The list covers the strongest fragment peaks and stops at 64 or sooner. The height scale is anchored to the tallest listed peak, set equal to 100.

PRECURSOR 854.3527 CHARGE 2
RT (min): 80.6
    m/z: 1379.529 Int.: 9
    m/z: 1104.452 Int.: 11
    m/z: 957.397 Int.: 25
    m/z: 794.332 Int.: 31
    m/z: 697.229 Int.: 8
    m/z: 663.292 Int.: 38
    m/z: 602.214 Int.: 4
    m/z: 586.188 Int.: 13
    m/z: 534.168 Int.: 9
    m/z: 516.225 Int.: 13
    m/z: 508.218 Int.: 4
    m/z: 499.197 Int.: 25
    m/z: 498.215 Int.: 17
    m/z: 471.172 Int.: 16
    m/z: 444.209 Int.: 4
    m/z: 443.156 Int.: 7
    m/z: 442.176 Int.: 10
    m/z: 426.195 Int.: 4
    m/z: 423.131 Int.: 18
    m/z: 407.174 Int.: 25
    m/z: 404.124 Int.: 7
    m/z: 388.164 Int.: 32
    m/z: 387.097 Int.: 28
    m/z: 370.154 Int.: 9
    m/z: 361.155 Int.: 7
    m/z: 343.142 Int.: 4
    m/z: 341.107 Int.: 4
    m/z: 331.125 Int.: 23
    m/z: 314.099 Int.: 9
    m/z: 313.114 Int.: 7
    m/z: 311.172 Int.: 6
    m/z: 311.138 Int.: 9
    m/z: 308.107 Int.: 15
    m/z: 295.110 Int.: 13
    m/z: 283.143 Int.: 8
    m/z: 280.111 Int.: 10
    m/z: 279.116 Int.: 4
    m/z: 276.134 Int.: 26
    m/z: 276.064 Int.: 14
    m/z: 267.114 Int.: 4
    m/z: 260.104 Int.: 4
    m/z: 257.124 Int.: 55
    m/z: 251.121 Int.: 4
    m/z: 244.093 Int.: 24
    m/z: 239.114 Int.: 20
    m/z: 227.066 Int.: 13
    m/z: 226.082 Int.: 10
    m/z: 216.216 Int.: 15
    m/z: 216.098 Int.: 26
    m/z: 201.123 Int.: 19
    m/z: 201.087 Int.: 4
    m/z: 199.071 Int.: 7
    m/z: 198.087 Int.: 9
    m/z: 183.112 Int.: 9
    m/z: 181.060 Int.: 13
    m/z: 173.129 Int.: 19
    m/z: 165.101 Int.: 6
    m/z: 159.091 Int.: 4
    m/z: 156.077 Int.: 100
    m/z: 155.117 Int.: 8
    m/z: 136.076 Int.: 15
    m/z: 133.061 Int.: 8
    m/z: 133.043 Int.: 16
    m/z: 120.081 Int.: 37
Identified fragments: 156.077 y1 +H; 257.124 y2 +T; 388.164 y3 +M; 516.225 y4 +Q; 663.292 y5 +F; 794.332 y6 +M; 957.397 y7 +Y; 1379.529 y10 +DC(cam)F; 201.123 b2 +LS; 444.209 b4 +QD; 239.114 y2-H2O; 370.154 y3-H2O; 498.215 y4-H2O; 499.197 y4-NH3; 183.112 b2-H2O; 311.172 b3-H2O; 426.195 b4-H2O; 173.129 a2; 198.087 internal-SQ-H2O; 216.098 internal-SQ; 244.093 internal-QD; 251.121 internal-MF-CO; 260.104 internal-QM; 267.114 internal-YM-CO; 276.064 internal-DC(cam); 276.134 internal-FQ; 279.116 internal-MF; 280.111 internal-C(cam)F-CO; 283.143 internal-FY-CO; 295.110 internal-YM; 308.107 internal-C(cam)F; 311.138 internal-FY; 313.114 internal-SQD-H2O; 331.125 internal-SQD; 343.142 internal-QMT-H2O; 361.155 internal-QMT; 404.124 internal-QDC(cam); 407.174 internal-MFQ; 423.131 internal-DC(cam)F; 442.176 internal-FYM; 471.172 internal-C(cam)FY; 602.214 internal-C(cam)FYM; 120.081 Imm-F; 133.043 Imm-C(cam); 136.076 Imm-Y
Suggested sequence: LSQDC(cam)FYMFQMTH - near certain, 99%
PTMs: carbamidomethylation on C5
Elemental formula: C75H106N18O22S3
Calculated monoisotopic mass: 1706.6891 Da
Precursor mass error: +1.0 ppm
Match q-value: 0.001
Protein: TRPM8 channel-associated factor 3 (Tcaf3, Q6QR59)
Species: Mus musculus
Precursor neutral mass: 1706.691 Da
Cleavage: one end was not made by the enzyme
Stretches of unproven order: L1-S2, C5-F6

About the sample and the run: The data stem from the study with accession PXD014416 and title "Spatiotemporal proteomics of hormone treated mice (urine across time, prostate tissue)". The sample comes from Mus musculus. The sample: material: prostate; treatment: untreated; time: 8 weeks. The protease here was trypsin. Fragmentation: HCD; instrument: Q Exactive.